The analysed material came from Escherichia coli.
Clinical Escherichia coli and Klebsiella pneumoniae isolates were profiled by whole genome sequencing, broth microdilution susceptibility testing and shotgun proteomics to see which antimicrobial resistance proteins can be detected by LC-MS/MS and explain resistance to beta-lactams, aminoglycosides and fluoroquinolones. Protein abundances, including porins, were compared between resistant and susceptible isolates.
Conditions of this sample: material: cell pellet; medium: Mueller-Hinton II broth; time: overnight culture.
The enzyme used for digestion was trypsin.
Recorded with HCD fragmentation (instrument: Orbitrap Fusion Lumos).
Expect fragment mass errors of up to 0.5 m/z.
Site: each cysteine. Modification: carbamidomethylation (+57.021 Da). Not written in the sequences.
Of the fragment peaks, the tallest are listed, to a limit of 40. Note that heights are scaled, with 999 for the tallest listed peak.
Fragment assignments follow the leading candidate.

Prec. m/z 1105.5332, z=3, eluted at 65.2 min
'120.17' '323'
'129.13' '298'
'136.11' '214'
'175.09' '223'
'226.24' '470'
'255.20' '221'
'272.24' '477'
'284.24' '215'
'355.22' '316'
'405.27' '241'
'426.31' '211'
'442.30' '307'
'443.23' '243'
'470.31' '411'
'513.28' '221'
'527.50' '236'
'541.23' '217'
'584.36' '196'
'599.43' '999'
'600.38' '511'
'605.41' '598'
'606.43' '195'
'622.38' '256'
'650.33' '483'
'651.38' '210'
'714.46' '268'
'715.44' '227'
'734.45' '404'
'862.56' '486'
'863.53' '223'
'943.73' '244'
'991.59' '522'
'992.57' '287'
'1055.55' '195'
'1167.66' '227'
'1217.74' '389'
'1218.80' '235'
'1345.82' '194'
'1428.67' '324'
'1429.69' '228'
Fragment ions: 175.09 y1 +R; 272.24 y2 +P; 442.30 y4 +GI; 605.41 y5 +Y; 734.45 y6 +E; 862.56 y7 +K; 991.59 y8 +E; 1217.74 y10 +IL; 1345.82 y11 +Q; 943.73 y16++; 284.24 b3 +SPV; 513.28 b5 +ND; 650.33 b6 +H; 1167.66 b10; 584.36 b10++; 255.20 y2-NH3; 622.38 a6; 120.17 F immonium; 136.11 Y immonium; 606.43 y5 13C; 651.38 b6 13C; 863.53 y7 13C; 992.57 y8 13C; 1218.80 y10 13C
Best hit: SPVNDHPFCLFN[Deamidated]PQEDAQILEKEYGIPR [low, 60%] / SPVNDHPFCLFNPQEDAQILEKEYGIPR selected as M+1 [very low, 15%] / SPVNDHPFCLFNPQ[Deamidated]EDAQILEKEYGIPR [very low, 10%]
Observed mass: 3313.578 Da